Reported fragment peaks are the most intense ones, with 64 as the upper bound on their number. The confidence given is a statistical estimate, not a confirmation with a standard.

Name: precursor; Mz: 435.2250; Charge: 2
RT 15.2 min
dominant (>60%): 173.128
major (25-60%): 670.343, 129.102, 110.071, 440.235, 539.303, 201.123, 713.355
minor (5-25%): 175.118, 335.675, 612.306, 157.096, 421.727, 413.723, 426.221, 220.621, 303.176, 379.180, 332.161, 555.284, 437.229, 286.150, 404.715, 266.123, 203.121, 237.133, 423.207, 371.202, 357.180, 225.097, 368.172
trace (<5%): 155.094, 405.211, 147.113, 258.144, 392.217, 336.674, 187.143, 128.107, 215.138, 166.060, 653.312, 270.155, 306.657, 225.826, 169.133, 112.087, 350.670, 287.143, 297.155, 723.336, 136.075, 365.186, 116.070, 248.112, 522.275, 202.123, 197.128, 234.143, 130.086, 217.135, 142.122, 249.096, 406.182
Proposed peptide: [Carbamyl]-LTGPSHSK
Estimated confidence: very likely
Modifications: carbamylation on the N-terminus
Molecular formula: C36H60N12O13
Error: -5.6 ppm
Matched intensity: 29%
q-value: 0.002
Order taken from the database: P4-S5
Interpreted peaks: imm(H) (110.071) | a1 (129.102) | y1-NH3 (130.086) | y1 (147.113) | b1 (157.096) | y2 (234.143) | b2 (258.144) | b3-H2O (297.155) | y6++ (306.657) | y7++ (357.180) | y3 (371.202) | precursor-H2O++ (426.221) | y5 (555.284) | y6 (612.306) | y7 (713.355) | b7 (723.336)

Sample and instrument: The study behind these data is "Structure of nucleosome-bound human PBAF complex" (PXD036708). The sample material stems from Homo sapiens. Experimental condition: strain: Expi293F; material: purified recombinant PBAF complex bound to acetylated nucleosome; treatment: DSS cross-linking with ADP-BeF3. The protease used was trypsin. Fragmentation by HCD; spectra measured on Q Exactive.